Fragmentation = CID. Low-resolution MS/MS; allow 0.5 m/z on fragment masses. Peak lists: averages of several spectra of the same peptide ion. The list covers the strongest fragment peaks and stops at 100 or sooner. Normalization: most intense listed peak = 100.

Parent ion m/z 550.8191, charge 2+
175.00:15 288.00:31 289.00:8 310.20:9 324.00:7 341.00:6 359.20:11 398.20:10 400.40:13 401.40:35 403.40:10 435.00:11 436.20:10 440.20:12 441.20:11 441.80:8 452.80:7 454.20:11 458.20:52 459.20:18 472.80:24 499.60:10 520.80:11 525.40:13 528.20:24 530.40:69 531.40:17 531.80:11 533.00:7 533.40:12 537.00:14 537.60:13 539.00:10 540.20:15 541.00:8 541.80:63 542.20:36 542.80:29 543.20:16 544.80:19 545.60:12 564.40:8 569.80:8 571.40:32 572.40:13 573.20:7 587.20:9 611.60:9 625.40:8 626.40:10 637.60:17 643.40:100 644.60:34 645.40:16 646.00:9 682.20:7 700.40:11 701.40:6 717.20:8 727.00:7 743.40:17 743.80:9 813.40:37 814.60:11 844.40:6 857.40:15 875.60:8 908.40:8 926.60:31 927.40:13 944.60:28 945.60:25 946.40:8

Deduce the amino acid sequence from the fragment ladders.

The neutral mass of the precursor (m/z 550.8191, 2+) is 1099.624 Da.

y ladder as read from the C-terminus, with water plus a proton (19.018) as the base:
y1 175.00: +155.98 = R
y2 288.00: +113.00 = L/I
y3 401.40: +113.40 = L/I
y4 530.40: +129.00 = E
y5 643.40: +113.00 = L/I
y7 857.40: +214.00 = a gap that could be D + V, or L/I + T
y8 944.60: +87.20 = S
Step from the last y ion to MH+: 156.03 = a gap that could be R, or G + V

The b series is read from the N-terminus and starts from a proton (1.007):
b ion 359.20: +358.19 = a gap (residues unknown)
b ion 458.20: +99.00 = V
b ion 571.40: +113.20 = L/I
b ion 700.40: +129.00 = E
b ion 813.40: +113.00 = L/I
b ion 926.60: +113.20 = L/I
Subtract the last b ion from the whole peptide (MH+, less water): 156.02 = R

Joining the ladders at b 359.20 and y 857.40: 114.96 = D

That gives {156.03}SDVLELLR; these steps do not settle the rest. L is written for L/I.

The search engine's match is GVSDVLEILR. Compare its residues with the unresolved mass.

GV accounts for the 156.03 gap (calc. 156.090).
Its calculated mass is 1099.624 Da, and the precursor gives 1099.624.

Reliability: almost certain
Peak labels:
175.00	y1
288.00	y2
341.00	b4-H2O
359.20	b4
401.40	y3
440.20	b5-H2O
458.20	b5
459.20	b5 isotope
472.80	y8++
530.40	y4
531.40	y4 isotope
541.80	precursor-H2O++
571.40	b6
572.40	b6 isotope
625.40	y5-H2O
626.40	y5-NH3
643.40	y5
644.60	y5 isotope
682.20	b7-H2O
700.40	b7
701.40	b7 isotope
813.40	b8
814.60	b8 isotope
857.40	y7
908.40	b9-H2O
926.60	b9
927.40	b9 isotope
944.60	y8